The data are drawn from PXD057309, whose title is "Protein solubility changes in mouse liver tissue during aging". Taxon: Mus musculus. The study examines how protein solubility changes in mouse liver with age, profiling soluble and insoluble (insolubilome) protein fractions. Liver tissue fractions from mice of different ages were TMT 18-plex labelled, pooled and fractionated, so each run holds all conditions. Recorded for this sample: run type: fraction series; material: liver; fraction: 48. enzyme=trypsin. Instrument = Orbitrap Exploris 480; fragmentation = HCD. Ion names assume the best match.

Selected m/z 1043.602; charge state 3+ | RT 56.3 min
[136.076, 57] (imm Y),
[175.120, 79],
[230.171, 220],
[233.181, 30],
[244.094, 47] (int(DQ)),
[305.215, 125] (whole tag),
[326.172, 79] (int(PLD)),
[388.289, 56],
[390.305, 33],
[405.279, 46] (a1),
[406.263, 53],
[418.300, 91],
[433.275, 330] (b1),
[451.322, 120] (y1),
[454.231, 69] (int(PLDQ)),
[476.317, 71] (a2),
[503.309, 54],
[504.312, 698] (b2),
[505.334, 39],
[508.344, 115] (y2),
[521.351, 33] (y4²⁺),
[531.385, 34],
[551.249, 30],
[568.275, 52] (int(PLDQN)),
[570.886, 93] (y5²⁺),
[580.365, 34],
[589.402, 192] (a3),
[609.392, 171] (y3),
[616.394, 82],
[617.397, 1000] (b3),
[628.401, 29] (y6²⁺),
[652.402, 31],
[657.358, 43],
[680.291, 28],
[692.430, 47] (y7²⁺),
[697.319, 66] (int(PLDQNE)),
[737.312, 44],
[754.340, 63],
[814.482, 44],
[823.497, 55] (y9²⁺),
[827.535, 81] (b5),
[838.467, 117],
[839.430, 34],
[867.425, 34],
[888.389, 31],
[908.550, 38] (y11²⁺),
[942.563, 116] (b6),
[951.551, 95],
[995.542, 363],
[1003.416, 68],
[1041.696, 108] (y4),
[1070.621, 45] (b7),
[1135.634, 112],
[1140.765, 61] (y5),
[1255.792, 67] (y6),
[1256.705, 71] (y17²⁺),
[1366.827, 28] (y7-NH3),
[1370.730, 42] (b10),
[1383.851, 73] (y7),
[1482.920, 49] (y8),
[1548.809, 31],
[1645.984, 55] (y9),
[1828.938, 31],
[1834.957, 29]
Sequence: (+304.21)-QAIPLDQNEGIYVQDVK(+304.21)TGK(+304.21)
Confidence: 99%
Chemical formula: C121[13C]21H233N29[15N]6O42
Calculated monoisotopic mass: 3127.7699 Da
Explained intensity: 68%
Bond coverage: 17 of 19
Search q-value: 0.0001
Protein match: Major vault protein (Mvp, Q9EQK5)
Taxon: Mus musculus
Residues the ladder does not order: P4-L5, N8-E9